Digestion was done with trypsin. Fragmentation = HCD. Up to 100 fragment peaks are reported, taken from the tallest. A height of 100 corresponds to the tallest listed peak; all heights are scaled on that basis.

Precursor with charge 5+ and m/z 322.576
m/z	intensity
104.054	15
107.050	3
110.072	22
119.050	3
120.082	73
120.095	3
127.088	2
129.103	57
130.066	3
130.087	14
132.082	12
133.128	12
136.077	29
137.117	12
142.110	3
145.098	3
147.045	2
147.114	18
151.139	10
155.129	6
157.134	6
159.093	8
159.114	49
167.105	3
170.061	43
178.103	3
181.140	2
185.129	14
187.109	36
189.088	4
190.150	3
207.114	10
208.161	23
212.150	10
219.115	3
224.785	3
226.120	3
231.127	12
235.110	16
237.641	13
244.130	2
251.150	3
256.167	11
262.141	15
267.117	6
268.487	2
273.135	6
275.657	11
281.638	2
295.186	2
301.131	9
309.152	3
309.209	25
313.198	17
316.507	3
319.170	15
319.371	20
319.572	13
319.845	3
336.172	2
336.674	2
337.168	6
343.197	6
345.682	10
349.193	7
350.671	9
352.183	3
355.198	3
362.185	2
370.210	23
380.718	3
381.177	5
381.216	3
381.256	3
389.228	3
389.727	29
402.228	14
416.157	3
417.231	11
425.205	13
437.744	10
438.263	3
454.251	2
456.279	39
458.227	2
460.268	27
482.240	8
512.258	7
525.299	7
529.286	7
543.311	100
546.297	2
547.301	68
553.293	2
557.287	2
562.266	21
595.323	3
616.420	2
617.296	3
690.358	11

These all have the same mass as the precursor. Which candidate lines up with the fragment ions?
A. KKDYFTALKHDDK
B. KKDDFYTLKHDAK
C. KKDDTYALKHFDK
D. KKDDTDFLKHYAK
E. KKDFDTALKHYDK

E
The counts of b and y ions that match are 4 for A, 3 for B, 5 for C, 7 for D and 11 for E.

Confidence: 99%
Peaks accounted for:
110.072 immonium H
120.082 immonium F
120.095 b2-18^2+
129.103 b2^2+
130.087 y1-17
136.077 immonium Y
147.114 y1
178.103 b3-17^2+
244.130 y2-18
251.150 b4-18^2+
262.141 y2
268.487 y6^3+
281.638 y4^2+
309.152 b5-17^2+
319.170 prec-17^5+
319.371 prec-17^5+ iso1
319.572 prec-17^5+ iso2
336.674 y5-18^2+
337.168 y5-17^2+
345.682 y5^2+
355.198 b3-17
402.228 y6^2+
416.157 HYD internal
425.205 y3
437.744 y7^2+
562.266 y4
617.296 b5-17
690.358 y5